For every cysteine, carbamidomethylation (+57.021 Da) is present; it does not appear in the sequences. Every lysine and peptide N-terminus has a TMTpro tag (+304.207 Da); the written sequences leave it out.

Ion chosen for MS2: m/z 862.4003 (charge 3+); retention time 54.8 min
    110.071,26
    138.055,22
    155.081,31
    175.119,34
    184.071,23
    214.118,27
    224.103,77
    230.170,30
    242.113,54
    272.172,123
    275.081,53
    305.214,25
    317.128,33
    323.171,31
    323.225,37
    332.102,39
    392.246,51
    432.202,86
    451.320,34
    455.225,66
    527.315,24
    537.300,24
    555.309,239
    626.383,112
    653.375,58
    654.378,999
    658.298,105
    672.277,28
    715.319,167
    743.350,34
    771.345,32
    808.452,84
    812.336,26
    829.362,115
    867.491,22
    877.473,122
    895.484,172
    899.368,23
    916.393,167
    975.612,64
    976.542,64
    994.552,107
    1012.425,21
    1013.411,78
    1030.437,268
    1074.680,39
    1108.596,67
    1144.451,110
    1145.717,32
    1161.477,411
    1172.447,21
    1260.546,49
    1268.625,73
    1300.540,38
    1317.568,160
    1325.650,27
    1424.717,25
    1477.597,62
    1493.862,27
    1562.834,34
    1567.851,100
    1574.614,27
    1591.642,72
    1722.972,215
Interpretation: SYVPGSVNCGVMNSNGPECPR
Probability correct: 0.99
Modifications: only the fixed ones
Formula: C100[13C]7H170N30[15N]2O36S3
Monoisotopic mass: 2584.1793 Da
Protein match: Nuclear distribution protein nudE-like 1 (Ndel1, Q78PB6)
Protein positions: 285-305
Protein's organism: Rattus norvegicus
Neutral mass: 2584.179 Da
Peak identities: [(155.081, "int. PG"), (175.119, "y1+"), (214.118, "int. VN"), (224.103, "int. PGS-H2O"), (242.113, "int. PGS"), (272.172, "y2+"), (275.081, "int. NC"), (305.214, "whole tag"), (317.128, "int. CGV"), (332.102, "int. NCG"), (392.246, "b1+"), (432.202, "y3+"), (455.225, "int. PGSVN"), (527.315, "a2+"), (537.300, "b2-H2O+"), (555.309, "b2+"), (626.383, "a3+"), (654.378, "b3+"), (658.298, "y5+"), (715.319, "y6+"), (808.452, "b5+"), (812.336, "y7-NH3+"), (829.362, "y7+"), (867.491, "a6+"), (877.473, "b6-H2O+"), (895.484, "b6+"), (899.368, "y8-NH3+"), (916.393, "y8+"), (976.542, "b7-H2O+"), (994.552, "b7+"), (1012.425, "y9-H2O+"), (1013.411, "y9-NH3+"), (1030.437, "y9+"), (1108.596, "b8+"), (1144.451, "y10-NH3+"), (1161.477, "y10+"), (1260.546, "y11+"), (1268.625, "b9+"), (1300.540, "y12-NH3+"), (1317.568, "y12+"), (1325.650, "b10+"), (1424.717, "b11+"), (1477.597, "y13+"), (1574.614, "y14-NH3+"), (1591.642, "y14+")]

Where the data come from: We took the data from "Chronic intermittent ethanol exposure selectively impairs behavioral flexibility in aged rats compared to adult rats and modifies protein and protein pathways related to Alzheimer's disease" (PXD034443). The material is from Rattus norvegicus. Sample details: material: hippocampus; time: young adult (8 weeks old at start); tmt mix: ethanol gavage and water gavage rats; fraction: 23. Cleaved with trypsin. The experiment used Q Exactive HF as its mass spectrometer.